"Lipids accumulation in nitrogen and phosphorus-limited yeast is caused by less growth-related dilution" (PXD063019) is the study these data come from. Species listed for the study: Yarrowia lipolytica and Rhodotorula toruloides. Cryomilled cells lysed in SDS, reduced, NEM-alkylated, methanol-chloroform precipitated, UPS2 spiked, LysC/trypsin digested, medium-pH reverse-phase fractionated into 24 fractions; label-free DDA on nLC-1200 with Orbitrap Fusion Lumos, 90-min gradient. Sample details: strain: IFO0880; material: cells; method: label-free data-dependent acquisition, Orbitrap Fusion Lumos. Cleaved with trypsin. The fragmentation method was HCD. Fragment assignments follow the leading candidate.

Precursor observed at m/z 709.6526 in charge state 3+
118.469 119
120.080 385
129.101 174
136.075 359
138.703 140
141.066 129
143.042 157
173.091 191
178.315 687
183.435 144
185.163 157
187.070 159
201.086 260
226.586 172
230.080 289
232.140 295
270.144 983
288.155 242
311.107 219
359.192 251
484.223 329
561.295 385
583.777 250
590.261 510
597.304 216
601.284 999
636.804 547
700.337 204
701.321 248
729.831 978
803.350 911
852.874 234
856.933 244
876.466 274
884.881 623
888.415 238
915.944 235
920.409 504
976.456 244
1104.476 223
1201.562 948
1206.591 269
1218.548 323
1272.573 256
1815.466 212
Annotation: {"y2 +GR": 232.140, "y4 +HD": 484.223, "y5 +L": 597.304, "y8 +SEY": 976.456, "y10 +PQ": 1201.562, "y10++": 601.284, "y11 +A": 1272.573, "y11++": 636.804, "y12++ +E": 701.321, "y13++ +G": 729.831, "y14++ +M[Oxidation]": 803.350, "y15++ +Y": 884.881, "y16++ +A": 920.409, "b3 +SSL": 288.155, "b4 +A": 359.192, "b3-H2O": 270.144, "int EA-CO": 173.091, "int GE": 187.070, "int EA": 201.086, "int YM[Oxidation]": 311.107, "imm. Y": 136.075}
Best candidate: SSLAYM[Oxidation]GEAPQSEYLHDGR (very high, 99%)
Chemical formula: C90H135N25O33S
Mass error: -0.7 ppm
Explained intensity: 61%